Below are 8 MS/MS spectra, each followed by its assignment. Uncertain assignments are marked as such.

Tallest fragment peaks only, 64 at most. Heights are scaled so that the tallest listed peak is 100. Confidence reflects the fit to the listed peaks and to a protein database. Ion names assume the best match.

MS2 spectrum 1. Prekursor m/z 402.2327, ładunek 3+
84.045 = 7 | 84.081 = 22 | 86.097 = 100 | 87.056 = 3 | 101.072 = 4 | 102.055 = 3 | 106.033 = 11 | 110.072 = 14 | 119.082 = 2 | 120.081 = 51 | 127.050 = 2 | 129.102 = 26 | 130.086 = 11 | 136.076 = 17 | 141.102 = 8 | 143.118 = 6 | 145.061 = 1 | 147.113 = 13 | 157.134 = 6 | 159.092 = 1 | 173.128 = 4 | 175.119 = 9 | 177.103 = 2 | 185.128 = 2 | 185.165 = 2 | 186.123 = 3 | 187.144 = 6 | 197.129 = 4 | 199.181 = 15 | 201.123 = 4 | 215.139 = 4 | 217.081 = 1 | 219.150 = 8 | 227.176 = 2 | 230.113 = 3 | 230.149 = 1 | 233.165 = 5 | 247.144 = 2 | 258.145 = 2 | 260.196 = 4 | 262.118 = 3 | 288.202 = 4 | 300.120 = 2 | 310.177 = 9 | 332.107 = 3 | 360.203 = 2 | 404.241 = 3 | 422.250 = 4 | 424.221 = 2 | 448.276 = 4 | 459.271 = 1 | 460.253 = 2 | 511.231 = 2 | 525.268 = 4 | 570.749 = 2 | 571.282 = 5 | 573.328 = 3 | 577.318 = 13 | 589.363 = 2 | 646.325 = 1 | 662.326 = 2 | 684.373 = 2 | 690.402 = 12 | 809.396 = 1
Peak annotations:
m/z 147.113: y1
m/z 310.177: y2
m/z 424.221: y3
m/z 571.282: y4
m/z 684.373: y5
m/z 422.250: b3
m/z 129.102: y1-H2O
m/z 130.086: y1-NH3
m/z 404.241: b3-H2O
m/z 262.118: int(FN)
m/z 84.081: Imm-K-NH3
m/z 86.097: Imm-L/I
m/z 87.056: Imm-N
m/z 110.072: Imm-H
m/z 120.081: Imm-F
m/z 136.076: Imm-Y
Suggested sequence: KVH(cam)VIFNYK (confidence 0.40) or (cam)-KVHVIFNYK (confidence 0.20) or K(cam)VHVIFNYK (confidence 0.10) or anything else (confidence 0.30)
Too few site-determining ions to place the modification firmly.

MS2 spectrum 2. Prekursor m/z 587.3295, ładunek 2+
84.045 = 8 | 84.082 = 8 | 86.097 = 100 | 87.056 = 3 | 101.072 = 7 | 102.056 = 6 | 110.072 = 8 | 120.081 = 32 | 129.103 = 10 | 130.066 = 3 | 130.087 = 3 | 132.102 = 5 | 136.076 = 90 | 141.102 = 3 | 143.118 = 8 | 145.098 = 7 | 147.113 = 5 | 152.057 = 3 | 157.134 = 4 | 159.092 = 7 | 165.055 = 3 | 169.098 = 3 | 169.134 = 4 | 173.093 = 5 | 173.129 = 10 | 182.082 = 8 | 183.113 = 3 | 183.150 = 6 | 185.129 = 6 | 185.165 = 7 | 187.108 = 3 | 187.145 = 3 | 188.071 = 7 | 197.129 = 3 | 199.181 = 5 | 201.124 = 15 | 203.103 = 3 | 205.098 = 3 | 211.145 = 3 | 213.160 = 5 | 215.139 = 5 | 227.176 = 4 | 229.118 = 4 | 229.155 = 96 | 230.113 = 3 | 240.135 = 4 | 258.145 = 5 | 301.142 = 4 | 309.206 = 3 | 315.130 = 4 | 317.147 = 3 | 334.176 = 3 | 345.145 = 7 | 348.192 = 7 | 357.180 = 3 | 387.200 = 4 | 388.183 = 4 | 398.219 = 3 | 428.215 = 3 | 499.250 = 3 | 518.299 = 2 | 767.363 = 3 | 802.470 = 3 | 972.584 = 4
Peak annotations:
m/z 132.102: y1
m/z 229.155: y2
m/z 185.129: b2
m/z 348.192: b3
m/z 518.299: b5
m/z 211.145: y2-H2O
m/z 157.134: a2
m/z 141.102: int(AP-CO)
m/z 169.098: int(AP)
m/z 201.124: int(DL-CO)
m/z 229.118: int(DL)
m/z 315.130: int(AAGD)
m/z 334.176: int(AYV)
m/z 357.180: int(AGDL)
m/z 86.097: Imm-L/I
m/z 136.076: Imm-Y
Suggested sequence: LAYVAAGDLAPI (confidence 0.40) or anything else (confidence 0.60)

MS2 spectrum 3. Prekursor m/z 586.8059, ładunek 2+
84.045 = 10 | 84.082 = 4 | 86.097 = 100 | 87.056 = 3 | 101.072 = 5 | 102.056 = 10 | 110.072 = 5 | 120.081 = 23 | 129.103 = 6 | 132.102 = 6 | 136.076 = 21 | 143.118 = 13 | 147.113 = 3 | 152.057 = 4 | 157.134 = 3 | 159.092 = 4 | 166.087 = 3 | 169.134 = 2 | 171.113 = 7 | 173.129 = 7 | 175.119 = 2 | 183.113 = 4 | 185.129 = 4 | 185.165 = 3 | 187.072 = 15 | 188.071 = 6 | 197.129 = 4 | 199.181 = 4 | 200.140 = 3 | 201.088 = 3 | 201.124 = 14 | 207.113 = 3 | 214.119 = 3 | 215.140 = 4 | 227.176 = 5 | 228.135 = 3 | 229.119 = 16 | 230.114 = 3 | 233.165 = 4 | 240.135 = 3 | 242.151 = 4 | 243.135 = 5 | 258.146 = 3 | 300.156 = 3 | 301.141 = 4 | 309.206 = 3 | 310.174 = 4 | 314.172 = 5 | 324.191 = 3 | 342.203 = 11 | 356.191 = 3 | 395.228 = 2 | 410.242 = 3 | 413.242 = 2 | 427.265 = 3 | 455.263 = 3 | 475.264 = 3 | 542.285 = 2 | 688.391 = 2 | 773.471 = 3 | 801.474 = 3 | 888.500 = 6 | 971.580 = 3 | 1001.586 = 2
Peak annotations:
m/z 229.119: b2
m/z 342.203: b3
m/z 413.242: b4
m/z 542.285: b5
m/z 187.072: y2-H2O
m/z 300.156: y3-H2O
m/z 324.191: b3-H2O
m/z 395.228: b4-H2O
m/z 102.056: a1
m/z 201.124: a2
m/z 157.134: int(LA-CO)
m/z 185.129: int(LA)
m/z 201.088: int(AE)
m/z 215.140: int(EL-CO)
m/z 243.135: int(EL)
m/z 314.172: int(LAE)
m/z 84.045: Imm-E-H2O
m/z 86.097: Imm-L/I
Suggested sequence: EVLAELEALEG (confidence 0.40) or anything else (confidence 0.60)

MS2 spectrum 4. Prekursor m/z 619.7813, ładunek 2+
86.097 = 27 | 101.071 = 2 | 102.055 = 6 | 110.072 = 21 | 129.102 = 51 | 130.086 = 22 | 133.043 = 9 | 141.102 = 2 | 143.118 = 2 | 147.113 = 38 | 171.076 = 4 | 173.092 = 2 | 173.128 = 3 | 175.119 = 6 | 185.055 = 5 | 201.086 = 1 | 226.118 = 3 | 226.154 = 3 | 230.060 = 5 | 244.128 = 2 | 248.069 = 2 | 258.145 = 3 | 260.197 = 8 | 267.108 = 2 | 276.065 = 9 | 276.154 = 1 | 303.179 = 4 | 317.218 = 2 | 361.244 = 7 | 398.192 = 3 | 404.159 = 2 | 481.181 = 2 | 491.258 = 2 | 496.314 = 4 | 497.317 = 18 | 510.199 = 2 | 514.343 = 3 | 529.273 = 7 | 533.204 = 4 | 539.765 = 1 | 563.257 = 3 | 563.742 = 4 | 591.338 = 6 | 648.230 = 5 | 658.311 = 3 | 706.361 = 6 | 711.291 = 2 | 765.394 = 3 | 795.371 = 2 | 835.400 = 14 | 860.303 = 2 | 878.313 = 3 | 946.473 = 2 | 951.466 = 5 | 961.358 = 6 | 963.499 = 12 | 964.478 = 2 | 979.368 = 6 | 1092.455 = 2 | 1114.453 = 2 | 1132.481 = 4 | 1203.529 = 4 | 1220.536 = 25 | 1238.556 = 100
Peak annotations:
m/z 147.113: y1
m/z 260.197: y2
m/z 361.244: y3
m/z 835.400: y7
m/z 404.159: b3
m/z 878.313: b7
m/z 979.368: b8
m/z 1092.455: b9
m/z 129.102: y1-H2O
m/z 130.086: y1-NH3
m/z 860.303: b7-H2O
m/z 961.358: b8-H2O
m/z 101.071: a1
m/z 1238.556: precursor
m/z 86.097: Imm-L/I
m/z 102.055: Imm-E
Suggested sequence: QM(ox)QSEEETIK (confidence 0.30) or anything else (confidence 0.70)

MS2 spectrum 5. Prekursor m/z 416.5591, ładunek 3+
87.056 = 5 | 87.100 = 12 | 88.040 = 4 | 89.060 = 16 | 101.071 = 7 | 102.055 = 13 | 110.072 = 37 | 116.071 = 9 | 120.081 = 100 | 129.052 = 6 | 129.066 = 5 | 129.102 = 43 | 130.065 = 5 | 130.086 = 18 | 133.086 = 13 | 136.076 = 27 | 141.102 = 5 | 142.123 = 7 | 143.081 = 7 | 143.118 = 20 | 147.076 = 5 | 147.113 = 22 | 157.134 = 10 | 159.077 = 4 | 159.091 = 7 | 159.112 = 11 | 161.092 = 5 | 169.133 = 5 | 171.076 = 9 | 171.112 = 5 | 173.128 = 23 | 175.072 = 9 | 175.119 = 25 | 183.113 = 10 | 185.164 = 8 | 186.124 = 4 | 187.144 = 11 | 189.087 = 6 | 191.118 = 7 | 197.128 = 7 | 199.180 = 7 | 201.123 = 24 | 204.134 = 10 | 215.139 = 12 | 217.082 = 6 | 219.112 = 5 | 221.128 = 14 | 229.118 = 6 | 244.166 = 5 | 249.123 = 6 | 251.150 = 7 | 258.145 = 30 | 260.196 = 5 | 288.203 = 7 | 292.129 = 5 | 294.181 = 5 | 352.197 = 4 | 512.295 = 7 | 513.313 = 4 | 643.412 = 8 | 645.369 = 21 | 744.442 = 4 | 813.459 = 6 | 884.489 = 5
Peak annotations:
m/z 147.113: y1
m/z 294.181: y2
m/z 204.134: y3 2+
m/z 645.369: y5
m/z 744.442: y6
m/z 229.118: b2
m/z 129.102: y1-H2O
m/z 130.086: y1-NH3
m/z 201.123: a2
m/z 352.197: int(THL)
m/z 88.040: Imm-D
m/z 110.072: Imm-H
m/z 120.081: Imm-F
Suggested sequence: LDSSTVTHLFK (confidence 0.90)
Modified residues: none | Molecular formula: C56H90N14O18 | Precursor error: -0.2 ppm | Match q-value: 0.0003 | Taxon: Mus musculus

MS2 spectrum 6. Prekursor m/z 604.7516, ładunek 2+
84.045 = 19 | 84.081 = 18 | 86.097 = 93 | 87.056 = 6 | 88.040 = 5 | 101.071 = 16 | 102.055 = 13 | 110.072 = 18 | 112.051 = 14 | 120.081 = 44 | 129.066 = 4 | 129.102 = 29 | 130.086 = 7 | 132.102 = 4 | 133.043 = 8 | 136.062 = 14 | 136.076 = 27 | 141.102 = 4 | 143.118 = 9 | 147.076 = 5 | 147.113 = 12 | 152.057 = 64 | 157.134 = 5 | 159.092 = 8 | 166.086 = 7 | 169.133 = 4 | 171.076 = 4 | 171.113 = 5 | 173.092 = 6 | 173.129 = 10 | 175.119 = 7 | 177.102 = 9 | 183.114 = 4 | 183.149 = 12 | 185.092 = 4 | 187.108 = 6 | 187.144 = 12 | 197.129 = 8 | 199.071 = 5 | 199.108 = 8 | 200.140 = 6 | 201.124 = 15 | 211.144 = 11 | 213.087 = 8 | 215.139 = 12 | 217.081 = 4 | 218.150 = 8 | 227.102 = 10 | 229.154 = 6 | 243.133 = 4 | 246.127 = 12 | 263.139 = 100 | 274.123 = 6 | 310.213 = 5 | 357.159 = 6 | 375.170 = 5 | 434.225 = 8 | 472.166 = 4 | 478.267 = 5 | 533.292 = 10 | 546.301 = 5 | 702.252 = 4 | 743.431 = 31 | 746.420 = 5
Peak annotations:
m/z 166.086: y1
m/z 263.139: y2
m/z 213.087: b2-H2O
m/z 472.166: b5-H2O
m/z 702.252: b7-H2O
m/z 102.055: a1
m/z 84.045: Imm-E-H2O
m/z 88.040: Imm-D
m/z 120.081: Imm-F
Suggested sequence: ETDGSETPEPF (confidence 0.60) or anything else (confidence 0.40)

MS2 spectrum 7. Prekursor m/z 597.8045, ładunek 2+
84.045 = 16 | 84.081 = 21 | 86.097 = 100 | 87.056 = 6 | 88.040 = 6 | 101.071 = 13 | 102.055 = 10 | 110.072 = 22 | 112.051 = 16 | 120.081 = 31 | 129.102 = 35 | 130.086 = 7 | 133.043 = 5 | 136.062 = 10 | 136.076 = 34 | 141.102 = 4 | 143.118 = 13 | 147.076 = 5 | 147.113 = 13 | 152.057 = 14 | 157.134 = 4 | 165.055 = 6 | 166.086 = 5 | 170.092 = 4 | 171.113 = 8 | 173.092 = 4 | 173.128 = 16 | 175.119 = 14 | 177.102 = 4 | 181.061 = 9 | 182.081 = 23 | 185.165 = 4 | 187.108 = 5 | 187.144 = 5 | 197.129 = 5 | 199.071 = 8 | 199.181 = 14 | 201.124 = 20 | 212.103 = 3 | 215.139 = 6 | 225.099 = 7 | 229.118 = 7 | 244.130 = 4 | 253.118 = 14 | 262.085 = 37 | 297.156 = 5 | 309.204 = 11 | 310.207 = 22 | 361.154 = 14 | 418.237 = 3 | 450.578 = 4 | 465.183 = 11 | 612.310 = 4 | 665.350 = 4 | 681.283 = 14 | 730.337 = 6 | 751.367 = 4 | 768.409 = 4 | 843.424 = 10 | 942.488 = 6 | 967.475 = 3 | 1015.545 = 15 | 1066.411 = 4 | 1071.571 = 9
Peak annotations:
m/z 182.081: y1
m/z 253.118: y2
m/z 730.337: b7
m/z 843.424: b8
m/z 942.488: b9
m/z 84.045: Imm-E-H2O
m/z 84.081: Imm-K-NH3
m/z 86.097: Imm-L/I
m/z 87.056: Imm-N
m/z 102.055: Imm-E
m/z 136.076: Imm-Y
Suggested sequence: KEAAENSLVAY (confidence 0.65) or anything else (confidence 0.35)

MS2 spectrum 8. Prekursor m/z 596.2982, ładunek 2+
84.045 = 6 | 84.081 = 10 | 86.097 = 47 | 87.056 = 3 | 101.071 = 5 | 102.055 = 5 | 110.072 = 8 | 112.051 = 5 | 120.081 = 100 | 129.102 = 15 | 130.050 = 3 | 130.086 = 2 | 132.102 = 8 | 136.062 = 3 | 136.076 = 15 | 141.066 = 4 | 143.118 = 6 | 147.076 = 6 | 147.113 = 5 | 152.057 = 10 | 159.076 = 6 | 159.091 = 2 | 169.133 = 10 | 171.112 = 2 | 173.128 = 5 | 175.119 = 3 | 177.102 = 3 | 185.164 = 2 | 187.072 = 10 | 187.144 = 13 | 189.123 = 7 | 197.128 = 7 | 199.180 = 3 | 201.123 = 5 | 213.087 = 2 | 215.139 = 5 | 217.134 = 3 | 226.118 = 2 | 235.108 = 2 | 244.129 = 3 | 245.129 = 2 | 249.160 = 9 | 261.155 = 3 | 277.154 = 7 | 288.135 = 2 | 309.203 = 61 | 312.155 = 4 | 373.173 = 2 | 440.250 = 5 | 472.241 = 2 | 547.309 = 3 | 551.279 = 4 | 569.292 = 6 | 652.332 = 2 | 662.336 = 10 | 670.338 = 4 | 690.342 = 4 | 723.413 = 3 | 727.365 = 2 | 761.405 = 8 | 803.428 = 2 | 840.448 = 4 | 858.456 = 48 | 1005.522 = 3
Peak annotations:
m/z 132.102: y1
m/z 189.123: y2
m/z 547.309: y5
m/z 662.336: y6
m/z 761.405: y7
m/z 858.456: y8
m/z 1005.522: y9
m/z 187.072: b2
m/z 171.112: y2-H2O
m/z 840.448: y8-H2O
m/z 159.076: a2
m/z 169.133: int(PV-CO)
m/z 197.128: int(PV)
m/z 217.134: int(FP-CO)
m/z 244.129: int(DK)
m/z 245.129: int(FP)
m/z 312.155: int(PVD)
m/z 373.173: int(DKE)
m/z 440.250: int(PVDK)
m/z 472.241: int(VDKE)
m/z 569.292: int(PVDKE)
m/z 670.338: int(PVDKET)
m/z 84.045: Imm-E-H2O
m/z 84.081: Imm-K-NH3
m/z 86.097: Imm-L/I
m/z 102.055: Imm-E
m/z 120.081: Imm-F
Suggested sequence: ADFPVDKETGL (confidence 0.99)
Modified residues: none | Molecular formula: C53H82N12O19 | Precursor error: -0.1 ppm | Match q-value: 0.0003 | Taxon: Mus musculus

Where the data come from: The specimen is from Mus musculus. Digestion protease: trypsin. Mass spectrometer: timsTOF. The peak lists were processed by MaxQuant, which moves fragments of known charge to their 1+ m/z.